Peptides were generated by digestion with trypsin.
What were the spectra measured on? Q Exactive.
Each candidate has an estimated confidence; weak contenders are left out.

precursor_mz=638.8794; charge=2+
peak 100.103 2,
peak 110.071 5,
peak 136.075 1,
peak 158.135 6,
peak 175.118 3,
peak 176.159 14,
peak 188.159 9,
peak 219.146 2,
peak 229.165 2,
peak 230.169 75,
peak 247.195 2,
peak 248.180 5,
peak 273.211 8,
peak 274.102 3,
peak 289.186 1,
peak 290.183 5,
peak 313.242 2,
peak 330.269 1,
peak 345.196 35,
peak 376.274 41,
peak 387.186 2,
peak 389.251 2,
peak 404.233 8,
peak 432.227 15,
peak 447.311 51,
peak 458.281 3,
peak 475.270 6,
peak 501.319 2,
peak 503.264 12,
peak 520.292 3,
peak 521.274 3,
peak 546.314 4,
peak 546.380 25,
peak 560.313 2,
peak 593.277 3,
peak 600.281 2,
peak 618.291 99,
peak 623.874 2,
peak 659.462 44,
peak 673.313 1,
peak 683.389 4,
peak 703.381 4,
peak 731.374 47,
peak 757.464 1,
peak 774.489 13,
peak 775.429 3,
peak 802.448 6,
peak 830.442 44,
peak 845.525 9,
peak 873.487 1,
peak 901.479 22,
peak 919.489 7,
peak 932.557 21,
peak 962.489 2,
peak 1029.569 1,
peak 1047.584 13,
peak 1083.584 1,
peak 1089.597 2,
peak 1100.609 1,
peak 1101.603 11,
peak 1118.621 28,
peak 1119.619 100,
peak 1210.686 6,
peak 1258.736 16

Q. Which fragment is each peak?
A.
230.169: intact tag
274.102: int SAD
345.196: b_1
376.274: y_1
387.186: int SADL
404.233: a_2
432.227: b_2
447.311: y_2
475.270: a_3
503.264: b_3
546.380: y_3
600.281: b_4-H2O
618.291: b_4
659.462: y_4
703.381: a_5
731.374: b_5
757.464: y_5-NH3
774.489: y_5
802.448: a_6
830.442: b_6
845.525: y_6
873.487: a_7
901.479: b_7
932.557: y_7

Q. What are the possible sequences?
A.
* [+229.1629]-DSADLVAK[+229.1629] | very strong